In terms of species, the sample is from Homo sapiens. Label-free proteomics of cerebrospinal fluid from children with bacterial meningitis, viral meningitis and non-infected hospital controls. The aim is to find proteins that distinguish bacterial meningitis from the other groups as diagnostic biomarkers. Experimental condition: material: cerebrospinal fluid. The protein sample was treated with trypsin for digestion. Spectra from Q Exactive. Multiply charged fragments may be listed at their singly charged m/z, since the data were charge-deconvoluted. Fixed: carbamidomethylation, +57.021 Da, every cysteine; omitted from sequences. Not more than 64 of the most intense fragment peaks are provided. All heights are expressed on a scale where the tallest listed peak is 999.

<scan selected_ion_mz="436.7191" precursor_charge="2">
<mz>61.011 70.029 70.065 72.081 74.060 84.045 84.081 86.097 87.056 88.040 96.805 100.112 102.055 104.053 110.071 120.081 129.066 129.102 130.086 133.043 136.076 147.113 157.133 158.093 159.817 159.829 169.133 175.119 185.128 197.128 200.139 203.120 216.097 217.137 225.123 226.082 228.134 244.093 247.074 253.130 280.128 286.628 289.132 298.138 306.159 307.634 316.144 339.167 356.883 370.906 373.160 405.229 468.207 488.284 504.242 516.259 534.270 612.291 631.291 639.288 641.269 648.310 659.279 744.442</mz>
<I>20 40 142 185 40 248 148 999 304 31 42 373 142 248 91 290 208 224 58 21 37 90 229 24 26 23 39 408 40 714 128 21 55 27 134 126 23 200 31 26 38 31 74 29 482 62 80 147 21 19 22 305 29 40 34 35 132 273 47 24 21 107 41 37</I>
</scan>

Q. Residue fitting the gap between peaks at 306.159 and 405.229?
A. The match is valine (V): gap 99.070, residue mass 99.068.

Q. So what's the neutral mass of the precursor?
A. Applying (m/z − 1.00728) × 2 yields 871.424 Da.

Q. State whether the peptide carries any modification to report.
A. Yes. On the peptide: cyclisation to pyroglutamate on the N-terminus.

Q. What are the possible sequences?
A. (-17.03)-QINEVMR
Match probability: 0.99

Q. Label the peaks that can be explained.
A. 175.12 y1+, 306.16 y2+, 405.23 y3+, 534.27 y4+, 648.31 y5+, 225.12 b2+, 339.17 b3+, 468.21 b4+, 158.09 y1-NH3+, 289.13 y2-NH3+, 516.26 y4-H2O+, 631.29 y5-NH3+, 316.14 y5-NH3++, 84.05 a1+, 197.13 a2+, 200.14 int IN-CO, 216.10 int NE-CO, 226.08 int NE-H2O, 228.13 int IN, 244.09 int NE, 72.08 imm V, 86.10 imm L/I, 87.06 imm N, 102.06 imm E, 104.05 imm M